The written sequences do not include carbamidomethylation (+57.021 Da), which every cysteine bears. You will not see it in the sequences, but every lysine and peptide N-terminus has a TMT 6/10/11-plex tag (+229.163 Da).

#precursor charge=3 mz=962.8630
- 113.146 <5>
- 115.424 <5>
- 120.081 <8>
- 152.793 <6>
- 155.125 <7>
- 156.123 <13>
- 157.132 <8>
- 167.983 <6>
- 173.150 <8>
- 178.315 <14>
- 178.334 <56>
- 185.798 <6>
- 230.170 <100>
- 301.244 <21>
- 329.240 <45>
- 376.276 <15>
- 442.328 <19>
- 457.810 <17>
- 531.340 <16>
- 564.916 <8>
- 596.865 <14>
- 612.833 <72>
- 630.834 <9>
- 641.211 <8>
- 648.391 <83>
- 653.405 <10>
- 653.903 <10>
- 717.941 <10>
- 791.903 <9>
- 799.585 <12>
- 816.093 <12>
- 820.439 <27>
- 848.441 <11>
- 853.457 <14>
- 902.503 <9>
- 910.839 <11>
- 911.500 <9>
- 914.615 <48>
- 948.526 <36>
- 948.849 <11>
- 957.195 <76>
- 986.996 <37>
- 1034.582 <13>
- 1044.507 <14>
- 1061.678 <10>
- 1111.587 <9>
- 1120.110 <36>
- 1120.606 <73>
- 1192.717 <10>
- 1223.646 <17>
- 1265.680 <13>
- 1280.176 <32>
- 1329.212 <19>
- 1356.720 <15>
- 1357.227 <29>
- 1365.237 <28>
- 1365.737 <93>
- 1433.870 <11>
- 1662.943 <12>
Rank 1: VIKDFMIQGGDFTRGDGTGGK [99%]
Modified residues: only the fixed ones | Precursor mass error: -0.2 ppm | Intensity explained: 60% | Organism: Homo sapiens | Measured neutral mass: 2885.567 Da | Stretches of unproven order: G9-D11, F12-R14, G15-D16, G17-G20
Peak assignments:
230.170,intact tag
648.391,y5
957.195,precursor-NH3^3
1120.606,b16^2 iso1
612.833,y10^2
914.615,b4
329.240,b1
986.996,y17^2
1120.110,b16^2
820.439,y7
301.244,a1
442.328,b2
457.810,b4^2
531.340,b5^2
376.276,y1
1044.507,y18^2
596.865,b6^2
853.457,y20^3
1662.943,b11
799.585,b3
1433.870,b8
1061.678,b5
653.903,b7^2 iso1
1192.717,b6
653.405,b7^2
1111.587,b16-NH3^2
120.081,Imm-F

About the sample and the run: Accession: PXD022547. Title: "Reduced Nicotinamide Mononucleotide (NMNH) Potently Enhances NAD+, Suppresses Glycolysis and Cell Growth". The sample derives from Homo sapiens. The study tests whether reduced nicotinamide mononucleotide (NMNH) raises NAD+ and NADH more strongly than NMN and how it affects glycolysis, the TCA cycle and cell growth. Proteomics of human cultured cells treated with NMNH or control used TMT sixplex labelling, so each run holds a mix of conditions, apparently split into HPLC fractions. Sample details: material: cultured cells. Proteolysis was carried out with trypsin. Fragmentation was carried out by HCD, with Orbitrap Fusion Lumos as the instrument.